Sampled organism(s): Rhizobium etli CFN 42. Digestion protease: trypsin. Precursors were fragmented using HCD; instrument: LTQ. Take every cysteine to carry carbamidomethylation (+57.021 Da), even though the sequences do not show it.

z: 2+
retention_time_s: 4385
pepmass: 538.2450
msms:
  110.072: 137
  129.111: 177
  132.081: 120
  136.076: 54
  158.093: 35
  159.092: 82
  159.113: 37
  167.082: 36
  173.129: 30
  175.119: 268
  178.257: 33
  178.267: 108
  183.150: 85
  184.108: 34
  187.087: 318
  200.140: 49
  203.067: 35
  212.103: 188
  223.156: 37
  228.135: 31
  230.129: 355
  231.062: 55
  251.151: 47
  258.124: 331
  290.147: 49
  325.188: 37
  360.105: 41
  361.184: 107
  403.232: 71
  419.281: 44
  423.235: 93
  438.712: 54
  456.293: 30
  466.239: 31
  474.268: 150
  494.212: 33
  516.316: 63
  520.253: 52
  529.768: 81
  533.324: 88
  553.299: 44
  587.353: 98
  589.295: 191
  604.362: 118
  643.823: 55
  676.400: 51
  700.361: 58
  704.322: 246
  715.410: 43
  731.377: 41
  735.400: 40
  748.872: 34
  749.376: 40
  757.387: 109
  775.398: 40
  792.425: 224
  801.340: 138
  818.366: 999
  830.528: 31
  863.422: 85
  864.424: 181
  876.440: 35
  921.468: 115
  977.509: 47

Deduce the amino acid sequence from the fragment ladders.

At charge 2+, a precursor m/z of 538.2450 gives a neutral mass of 1074.475 Da.

y series, read from the C-terminus, starting from water plus a proton (19.018):
y1 175.119: +156.101 = R
y2 290.147: +115.028 = D
y3 361.184: +71.037 = A
y4 474.268: +113.084 = L/I
y5 589.295: +115.027 = D
y6 704.322: +115.027 = D
y7 818.366: +114.044 = N
MH+ - last y ion: 257.12 = possibly A + W, or E + Q

These singly charged ions give only part of the sequence: [257.12]NDDLADR. L = Leu or Ile.

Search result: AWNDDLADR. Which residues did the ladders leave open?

257.12: AW, 257.116 by calculation
Peptide mass: 1074.473 Da (calculated).

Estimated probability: 0.99
Fragment annotation: 158.093 y_1-NH3 | 159.092 imm. W | 175.119 y_1 | 203.067 internal DD-CO | 230.129 a_2 | 231.062 internal DD | 258.124 b_2 | 290.147 y_2 | 361.184 y_3 | 474.268 y_4 | 494.212 y_8-NH3++ | 589.295 y_5 | 704.322 y_6 | 801.340 y_7-NH3 | 818.366 y_7